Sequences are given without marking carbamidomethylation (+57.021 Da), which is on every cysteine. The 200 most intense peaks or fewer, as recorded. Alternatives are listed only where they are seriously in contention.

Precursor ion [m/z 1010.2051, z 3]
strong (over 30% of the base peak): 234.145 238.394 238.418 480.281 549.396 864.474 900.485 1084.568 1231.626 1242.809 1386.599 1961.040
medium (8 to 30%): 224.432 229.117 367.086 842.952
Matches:
1) VSVEIEKPREELFQLFGYGEVVFVSK: tentative, 60%
Fragment annotation: 234.145 y2, 480.281 y4, 864.474 y8, 1084.568 y10, 1231.626 y11, 842.952 b14(2+), 229.117 int VE

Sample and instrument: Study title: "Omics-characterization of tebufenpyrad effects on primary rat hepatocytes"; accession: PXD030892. Sampled organism(s): Rattus norvegicus. Sample conditions: treatment: vehicle (DMSO); dose: 0 µM (1% DMSO); time: 24 h. Digest: trypsin. Instrument = Q Exactive.